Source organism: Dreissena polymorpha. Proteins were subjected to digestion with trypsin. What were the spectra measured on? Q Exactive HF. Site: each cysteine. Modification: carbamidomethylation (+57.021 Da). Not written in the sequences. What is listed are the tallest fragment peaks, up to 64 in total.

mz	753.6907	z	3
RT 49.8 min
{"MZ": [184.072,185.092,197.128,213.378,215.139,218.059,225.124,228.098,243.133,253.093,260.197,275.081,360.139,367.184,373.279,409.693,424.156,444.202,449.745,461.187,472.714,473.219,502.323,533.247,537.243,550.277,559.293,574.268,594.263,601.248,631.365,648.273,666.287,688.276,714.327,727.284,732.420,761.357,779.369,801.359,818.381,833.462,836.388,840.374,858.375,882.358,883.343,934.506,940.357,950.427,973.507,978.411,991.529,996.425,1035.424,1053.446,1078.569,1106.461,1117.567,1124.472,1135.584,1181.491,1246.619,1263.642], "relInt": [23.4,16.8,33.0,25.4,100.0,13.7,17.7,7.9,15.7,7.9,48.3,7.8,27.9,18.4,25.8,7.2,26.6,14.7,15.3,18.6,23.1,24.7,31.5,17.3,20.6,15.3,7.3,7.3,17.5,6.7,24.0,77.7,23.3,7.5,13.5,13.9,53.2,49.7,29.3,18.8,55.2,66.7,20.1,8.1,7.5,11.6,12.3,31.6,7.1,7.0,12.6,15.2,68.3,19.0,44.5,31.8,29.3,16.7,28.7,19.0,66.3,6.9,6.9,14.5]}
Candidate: EIGNHDLGCGAGSGTTTEEILK, 0.99
Molecular formula: C92H151N27O37S; Monoisotopic mass: 2258.0485 Da; Matched intensity: 75%; Bonds covered: 16 of 21; Protein match: NTR domain-containing protein (DPMN_172131, A0A9D4E2J1); Residues: 612-633; Protein's organism: Dreissena polymorpha; Order not shown by the fragments: E1-I2, G3-D6, L21-K22
Interpreted peaks: 215.139 [a2]; 648.273 [b6-H2O]; 991.529 [y9]; 833.462 [y7]; 1135.584 [y11]; 818.381 [b8-H2O]; 732.420 [y6]; 761.357 [b7-H2O]; 260.197 [y2]; 1035.424 [b10-H2O]; 1053.446 [b10]; 934.506 [y8]; 502.323 [y4]; 779.369 [b7]; 1078.569 [y10]; 1117.567 [y11-H2O]; 360.139 [internal TEE]; 424.156 [internal GNHD]; 373.279 [y3]; 631.365 [y5]; 666.287 [b6]; 836.388 [b8]; 1124.472 [b11]; 996.425 [b9]; 461.187 [internal TTEE]; 225.124 [b2-H2O]; 533.247 [b5-H2O]; 1106.461 [b11-H2O]; 243.133 [b2]; 978.411 [b9-H2O]; 1263.642 [y13]; 218.059 [internal GC]; 253.093 [internal HD]; 275.081 [internal GCG]; 559.293 [y11-H2O++]; 409.693 [b8-H2O++]; 1246.619 [y13-NH3]; 1181.491 [b12]